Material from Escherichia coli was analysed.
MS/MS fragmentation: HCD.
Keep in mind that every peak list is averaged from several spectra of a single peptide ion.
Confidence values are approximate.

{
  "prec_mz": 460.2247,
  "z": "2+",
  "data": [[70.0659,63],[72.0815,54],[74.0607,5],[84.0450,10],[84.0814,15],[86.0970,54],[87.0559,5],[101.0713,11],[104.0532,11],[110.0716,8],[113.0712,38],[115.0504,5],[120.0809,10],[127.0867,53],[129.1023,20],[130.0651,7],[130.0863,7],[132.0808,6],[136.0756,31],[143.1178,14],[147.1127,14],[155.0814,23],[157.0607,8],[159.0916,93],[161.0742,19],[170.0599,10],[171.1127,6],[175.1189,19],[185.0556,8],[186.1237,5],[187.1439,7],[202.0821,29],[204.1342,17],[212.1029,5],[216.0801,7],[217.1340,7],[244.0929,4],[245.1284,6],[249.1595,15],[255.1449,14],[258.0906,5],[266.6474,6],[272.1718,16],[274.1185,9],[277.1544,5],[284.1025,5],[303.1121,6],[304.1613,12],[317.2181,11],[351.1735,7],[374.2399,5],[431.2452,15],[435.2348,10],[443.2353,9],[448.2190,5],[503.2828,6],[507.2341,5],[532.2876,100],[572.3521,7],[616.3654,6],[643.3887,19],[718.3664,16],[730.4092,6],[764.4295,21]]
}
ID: SNWPYPR
Match confidence: 0.99
Calculated mass: 918.4348 Da | Explained intensity: 40% | Source protein: Glycerophosphodiester phosphodiesterase, cytoplasmic (ugpQ, P10908) | Residues: 2-8 | Taxon: Escherichia coli | Order taken from the database: S1-N2
Fragment matches: 70.0659 is imm P, 87.0559 is imm N, 136.0756 is imm Y, 159.0916 is imm W, 175.1189 is y1, 185.0556 is b2-17, 202.0821 is b2, 255.1449 is y2-17, 266.6474 is y4(2+), 272.1718 is y2, 351.1735 is y5-17(2+), 435.2348 is y3, 532.2876 is y4, 718.3664 is y5